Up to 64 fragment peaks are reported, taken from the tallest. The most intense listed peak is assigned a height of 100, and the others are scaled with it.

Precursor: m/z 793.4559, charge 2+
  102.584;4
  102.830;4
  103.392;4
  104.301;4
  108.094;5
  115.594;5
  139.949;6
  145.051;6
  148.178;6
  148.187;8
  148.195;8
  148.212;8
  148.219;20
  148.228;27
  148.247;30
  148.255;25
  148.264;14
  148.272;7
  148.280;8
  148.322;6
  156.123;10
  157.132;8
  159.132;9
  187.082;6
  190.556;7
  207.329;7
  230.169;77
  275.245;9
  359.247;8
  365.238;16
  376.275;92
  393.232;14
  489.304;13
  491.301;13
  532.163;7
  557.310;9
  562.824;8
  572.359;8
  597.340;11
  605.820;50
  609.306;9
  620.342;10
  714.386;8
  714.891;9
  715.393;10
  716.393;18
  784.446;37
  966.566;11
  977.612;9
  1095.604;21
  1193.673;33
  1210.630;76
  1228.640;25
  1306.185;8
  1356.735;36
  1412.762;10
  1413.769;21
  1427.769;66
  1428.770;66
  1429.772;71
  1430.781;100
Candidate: (+229.16)-YSEK(+229.16)EDK(+229.16)
Estimated probability: 99%
Modifications: a TMT 6/10/11-plex tag on the N-terminus, a TMT 6/10/11-plex tag on K4 and a TMT 6/10/11-plex tag on K7
Formula: C62[13C]12H119N12[15N]3O22
Precursor mass error: +0.3 ppm
Intensity explained: 40%
Protein match: Tropomyosin 4 (TPM4, A0ABI7YWS0)
Protein positions: 214-220
Protein's organism: Felis catus
Fragment ions: 376.28 [y1]; 491.30 [y2]; 620.34 [y3]; 489.30 [y4^2]; 1193.67 [y6]; 597.34 [y6^2]; 393.23 [b1]; 609.31 [b3]; 966.57 [b4]; 1095.60 [b5]; 1210.63 [b6]; 605.82 [b6^2]; 359.25 [y1-NH3]; 365.24 [a1]; 784.45 [prec-H2O^2]; 230.17 [cleaved tag]

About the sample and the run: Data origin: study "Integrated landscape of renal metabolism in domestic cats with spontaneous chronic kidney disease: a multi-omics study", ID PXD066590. Taxonomy: Felis catus. Digestion protease: trypsin. The peptides were measured on Orbitrap Fusion Lumos.